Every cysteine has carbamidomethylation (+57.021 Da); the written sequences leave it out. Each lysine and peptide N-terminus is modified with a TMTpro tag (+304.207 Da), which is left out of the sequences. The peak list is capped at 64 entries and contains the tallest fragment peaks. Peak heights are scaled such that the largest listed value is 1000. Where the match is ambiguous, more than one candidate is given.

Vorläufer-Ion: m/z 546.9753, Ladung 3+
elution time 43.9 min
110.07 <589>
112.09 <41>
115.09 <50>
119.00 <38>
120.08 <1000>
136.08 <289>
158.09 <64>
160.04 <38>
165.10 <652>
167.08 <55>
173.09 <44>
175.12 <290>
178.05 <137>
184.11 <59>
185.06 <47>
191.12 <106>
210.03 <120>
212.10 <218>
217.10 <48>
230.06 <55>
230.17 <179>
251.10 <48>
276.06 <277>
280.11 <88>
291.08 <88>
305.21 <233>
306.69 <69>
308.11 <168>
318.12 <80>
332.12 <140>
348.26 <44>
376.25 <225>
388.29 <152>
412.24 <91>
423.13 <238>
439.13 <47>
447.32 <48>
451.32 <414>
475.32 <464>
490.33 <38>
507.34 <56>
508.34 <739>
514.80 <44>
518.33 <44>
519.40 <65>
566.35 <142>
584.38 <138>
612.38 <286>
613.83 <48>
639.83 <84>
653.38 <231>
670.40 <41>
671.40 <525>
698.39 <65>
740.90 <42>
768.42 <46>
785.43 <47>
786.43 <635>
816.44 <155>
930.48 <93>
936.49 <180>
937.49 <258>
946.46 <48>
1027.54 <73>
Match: AVHPNYSDK, confident
Modifications: only the fixed ones
Molecular formula: C61[13C]14H117N15[15N]4O21
Error: +1.1 ppm
Share of listed intensity explained: 32%
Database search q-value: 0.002
Cleavage: one end was not made by the enzyme
Peak annotations:
imm. H 110.07
imm. Y 136.08
cleaved tag 305.21
b3++ 306.69
a1+ 348.26
b1+ 376.25
b5++ 412.24
a2+ 447.32
y1+ 451.32
b2+ 475.32
y2+ 566.35
a3+ 584.38
b3+ 612.38
y3+ 653.38
y4+ 816.44
y5+ 930.48
y6+ 1027.54

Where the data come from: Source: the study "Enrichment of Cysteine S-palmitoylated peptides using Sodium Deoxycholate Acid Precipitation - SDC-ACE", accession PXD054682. Species listed for the study: Acyrthosiphon pisum and Mus musculus. Recorded for this sample: material: tissue membrane protein fraction (pooled TMT mix of six tissues); tmt channels: kidney, heart, brain, liver, brown adipose tissue, white adipose tissue (2 replicates each), tissue mixture; extract: SDC-ACE enriched de-palmitoylated peptides; method: TMTpro labelling, high pH RP fractionation, Orbitrap Exploris 480, HCD; fraction: high pH fraction 04. Proteins were subjected to digestion with trypsin. MS2 fragmentation method: HCD.